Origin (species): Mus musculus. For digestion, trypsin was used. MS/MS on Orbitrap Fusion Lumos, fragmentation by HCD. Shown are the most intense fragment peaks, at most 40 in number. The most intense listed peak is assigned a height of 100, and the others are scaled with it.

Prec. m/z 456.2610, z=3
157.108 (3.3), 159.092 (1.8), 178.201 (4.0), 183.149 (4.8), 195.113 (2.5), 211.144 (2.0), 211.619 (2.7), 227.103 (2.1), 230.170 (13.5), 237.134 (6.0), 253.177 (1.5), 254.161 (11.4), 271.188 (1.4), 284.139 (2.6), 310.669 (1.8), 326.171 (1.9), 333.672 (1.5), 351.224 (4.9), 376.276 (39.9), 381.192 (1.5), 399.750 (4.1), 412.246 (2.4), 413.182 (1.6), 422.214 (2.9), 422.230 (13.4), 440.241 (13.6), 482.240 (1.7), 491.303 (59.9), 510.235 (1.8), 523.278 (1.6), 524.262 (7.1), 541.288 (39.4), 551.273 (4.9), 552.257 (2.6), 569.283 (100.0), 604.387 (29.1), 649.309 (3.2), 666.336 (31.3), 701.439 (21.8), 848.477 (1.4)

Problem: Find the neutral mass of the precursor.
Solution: 1365.761 Da, calculated as (m/z − 1.00728) × 3.

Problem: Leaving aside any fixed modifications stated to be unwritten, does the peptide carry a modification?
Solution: Yes - a TMT 6/10/11-plex tag on K9.

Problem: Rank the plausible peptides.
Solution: RPWEPPLDK[TMT6plex]
Reliability: very high

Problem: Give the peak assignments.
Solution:
569.283,b4
491.303,y2
376.276,y1
541.288,a4
666.336,b5
604.387,y3
701.439,y4
440.241,b3
230.170,cleaved tag
422.230,b3-H2O
254.161,b2
237.134,b2-NH3
551.273,b4-H2O
351.224,y4^2+
183.149,internal PL-CO
399.750,y5^2+
649.309,b5-NH3
211.619,b3-H2O^2+
552.257,b4-NH3
284.139,internal PW
195.113,internal PP
412.246,a3
227.103,internal EP
211.144,internal PL
326.171,internal PLD
510.235,internal PWEP
159.092,W immonium
413.182,internal PWE
333.672,b5^2+